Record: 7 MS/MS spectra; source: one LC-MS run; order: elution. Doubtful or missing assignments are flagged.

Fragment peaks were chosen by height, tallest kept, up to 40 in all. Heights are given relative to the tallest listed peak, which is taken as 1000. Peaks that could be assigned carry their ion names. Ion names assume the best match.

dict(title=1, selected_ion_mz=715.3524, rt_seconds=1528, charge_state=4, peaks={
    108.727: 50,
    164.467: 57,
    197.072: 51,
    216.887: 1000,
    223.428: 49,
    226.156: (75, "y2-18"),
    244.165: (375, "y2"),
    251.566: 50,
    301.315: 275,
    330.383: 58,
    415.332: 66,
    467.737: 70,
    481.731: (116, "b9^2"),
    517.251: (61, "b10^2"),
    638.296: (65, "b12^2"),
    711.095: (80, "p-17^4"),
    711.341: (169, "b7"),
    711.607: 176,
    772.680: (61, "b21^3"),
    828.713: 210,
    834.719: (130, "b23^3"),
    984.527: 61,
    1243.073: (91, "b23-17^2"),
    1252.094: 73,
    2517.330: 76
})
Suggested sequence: RSVSHGSNHAQNAEEQRNEPSVSIPK (90%)
Modified residues: none; Molecular formula: C116H188N42O43; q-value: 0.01

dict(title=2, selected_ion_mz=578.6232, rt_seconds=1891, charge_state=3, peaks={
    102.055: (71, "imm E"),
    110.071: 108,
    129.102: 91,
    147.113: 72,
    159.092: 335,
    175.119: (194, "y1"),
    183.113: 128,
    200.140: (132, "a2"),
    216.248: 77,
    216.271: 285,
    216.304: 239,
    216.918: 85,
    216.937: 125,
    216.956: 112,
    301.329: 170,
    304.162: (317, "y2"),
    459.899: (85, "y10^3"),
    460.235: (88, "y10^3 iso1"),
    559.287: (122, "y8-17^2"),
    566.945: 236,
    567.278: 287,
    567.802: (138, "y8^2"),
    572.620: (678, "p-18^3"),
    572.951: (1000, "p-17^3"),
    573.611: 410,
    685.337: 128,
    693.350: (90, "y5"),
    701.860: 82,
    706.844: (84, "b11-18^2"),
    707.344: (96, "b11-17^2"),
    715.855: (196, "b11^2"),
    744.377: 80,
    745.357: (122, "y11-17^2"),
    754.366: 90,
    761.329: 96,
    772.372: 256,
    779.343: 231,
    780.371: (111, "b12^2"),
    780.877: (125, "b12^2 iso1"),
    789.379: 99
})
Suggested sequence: QVENERRELFEER (90%)
Modified residues: none; Molecular formula: C72H116N24O26; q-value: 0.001

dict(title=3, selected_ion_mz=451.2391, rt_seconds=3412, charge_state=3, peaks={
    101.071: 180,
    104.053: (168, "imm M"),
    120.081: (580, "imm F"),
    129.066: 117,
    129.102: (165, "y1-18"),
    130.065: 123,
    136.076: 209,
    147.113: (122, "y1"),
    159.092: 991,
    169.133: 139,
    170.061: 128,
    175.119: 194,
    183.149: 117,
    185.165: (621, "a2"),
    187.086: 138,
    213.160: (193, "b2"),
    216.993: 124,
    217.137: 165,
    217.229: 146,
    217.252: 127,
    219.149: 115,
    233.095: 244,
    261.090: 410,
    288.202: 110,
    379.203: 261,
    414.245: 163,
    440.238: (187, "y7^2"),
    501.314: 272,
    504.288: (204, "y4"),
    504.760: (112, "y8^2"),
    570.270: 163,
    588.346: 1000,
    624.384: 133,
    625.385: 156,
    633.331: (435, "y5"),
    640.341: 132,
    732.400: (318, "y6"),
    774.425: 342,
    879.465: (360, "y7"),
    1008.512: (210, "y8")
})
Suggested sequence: VLMEFVENSRK (99%)
Modified residues: none; Molecular formula: C59H98N16O18S; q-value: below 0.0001

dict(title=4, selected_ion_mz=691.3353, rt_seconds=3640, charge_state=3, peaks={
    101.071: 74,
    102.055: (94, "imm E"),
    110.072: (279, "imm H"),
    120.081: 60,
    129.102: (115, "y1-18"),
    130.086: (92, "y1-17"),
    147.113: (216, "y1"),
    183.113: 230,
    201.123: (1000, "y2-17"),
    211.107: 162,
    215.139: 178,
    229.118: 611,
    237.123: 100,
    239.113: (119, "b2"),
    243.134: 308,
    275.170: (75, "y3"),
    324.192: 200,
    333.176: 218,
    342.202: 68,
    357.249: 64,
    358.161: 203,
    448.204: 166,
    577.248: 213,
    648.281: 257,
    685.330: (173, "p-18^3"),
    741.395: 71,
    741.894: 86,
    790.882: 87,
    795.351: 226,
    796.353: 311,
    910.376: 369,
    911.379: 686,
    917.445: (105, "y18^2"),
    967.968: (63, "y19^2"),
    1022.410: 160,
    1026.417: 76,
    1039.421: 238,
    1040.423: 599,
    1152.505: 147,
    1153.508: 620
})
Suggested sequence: HTSETADALCPRCAEVIGAK (60%); other (40%)
Apparently also in the isolation window: EVLEDFAEDGEK, charge 2, m/z 690.81; its peaks: b2 229.118, y3 333.176, b3 342.202, y4 448.204, y5 577.248, y6 648.281, y7 795.351, y8 910.376, y9 1039.421, y10 1152.505

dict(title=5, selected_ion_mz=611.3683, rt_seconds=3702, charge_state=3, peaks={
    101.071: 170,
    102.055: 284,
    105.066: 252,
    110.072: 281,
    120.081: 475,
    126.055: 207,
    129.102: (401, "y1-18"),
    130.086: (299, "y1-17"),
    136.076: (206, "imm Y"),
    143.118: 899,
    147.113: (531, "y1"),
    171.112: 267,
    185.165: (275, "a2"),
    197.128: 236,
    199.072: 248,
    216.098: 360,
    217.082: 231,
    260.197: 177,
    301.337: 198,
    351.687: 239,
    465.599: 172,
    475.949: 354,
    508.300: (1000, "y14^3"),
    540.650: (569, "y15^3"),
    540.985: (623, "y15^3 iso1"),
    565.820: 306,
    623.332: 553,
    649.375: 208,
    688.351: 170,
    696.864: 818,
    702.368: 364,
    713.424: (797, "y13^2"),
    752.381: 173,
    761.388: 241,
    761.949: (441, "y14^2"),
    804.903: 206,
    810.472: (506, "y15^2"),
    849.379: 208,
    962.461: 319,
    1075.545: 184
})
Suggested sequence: VLPPPAGYVPIRTPARK (90%)
Modified residues: none; Molecular formula: C86H142N24O20; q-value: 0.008

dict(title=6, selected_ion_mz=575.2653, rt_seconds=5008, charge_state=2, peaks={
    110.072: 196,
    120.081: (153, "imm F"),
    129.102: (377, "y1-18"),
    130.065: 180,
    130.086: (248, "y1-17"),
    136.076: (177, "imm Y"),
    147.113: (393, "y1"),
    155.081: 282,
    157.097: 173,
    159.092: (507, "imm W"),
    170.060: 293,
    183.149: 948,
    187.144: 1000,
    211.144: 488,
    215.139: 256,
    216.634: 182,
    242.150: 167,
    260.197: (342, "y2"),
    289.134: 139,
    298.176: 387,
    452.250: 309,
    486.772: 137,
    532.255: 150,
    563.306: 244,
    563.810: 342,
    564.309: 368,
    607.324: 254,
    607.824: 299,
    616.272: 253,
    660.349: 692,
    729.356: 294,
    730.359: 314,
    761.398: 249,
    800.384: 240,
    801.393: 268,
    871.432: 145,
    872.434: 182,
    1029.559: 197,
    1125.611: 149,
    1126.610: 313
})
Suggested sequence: WFDDYYLK (90%)
Modified residues: none; Molecular formula: C58H72N10O15; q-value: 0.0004
Apparently also in the isolation window: KDEWGLAAPISPGPLTPMREK, charge 4, m/z 574.06; its peaks: b5 616.272, y5 660.349, b6 729.356, y6 761.398, b8 871.432, y10 1125.611

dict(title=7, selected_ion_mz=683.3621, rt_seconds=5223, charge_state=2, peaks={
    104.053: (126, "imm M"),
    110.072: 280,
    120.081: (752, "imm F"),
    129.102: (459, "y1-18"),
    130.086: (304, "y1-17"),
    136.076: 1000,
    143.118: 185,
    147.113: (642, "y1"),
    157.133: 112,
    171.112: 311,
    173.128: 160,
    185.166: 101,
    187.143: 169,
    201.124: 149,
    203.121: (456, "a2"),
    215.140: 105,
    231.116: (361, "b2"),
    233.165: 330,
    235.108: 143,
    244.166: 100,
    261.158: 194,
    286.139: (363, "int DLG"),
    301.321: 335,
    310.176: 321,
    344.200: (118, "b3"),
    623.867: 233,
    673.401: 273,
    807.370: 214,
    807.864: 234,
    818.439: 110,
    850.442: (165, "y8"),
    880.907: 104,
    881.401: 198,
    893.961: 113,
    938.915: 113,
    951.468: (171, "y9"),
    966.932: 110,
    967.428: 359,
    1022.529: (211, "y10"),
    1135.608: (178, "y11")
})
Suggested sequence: MVLATGDDLGFVK (90%)
Modified residues: none; Molecular formula: C61H100N14O19S; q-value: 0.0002

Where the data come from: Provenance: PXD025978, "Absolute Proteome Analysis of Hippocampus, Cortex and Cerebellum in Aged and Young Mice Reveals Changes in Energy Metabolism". The sample comes from Mus musculus. The sample: strain: C57BL/10J; extract: SDS lysate, MED FASP LysC and trypsin digest. Proteolytic enzyme: trypsin. MS2 spectra: HCD, acquired on Q Exactive HF.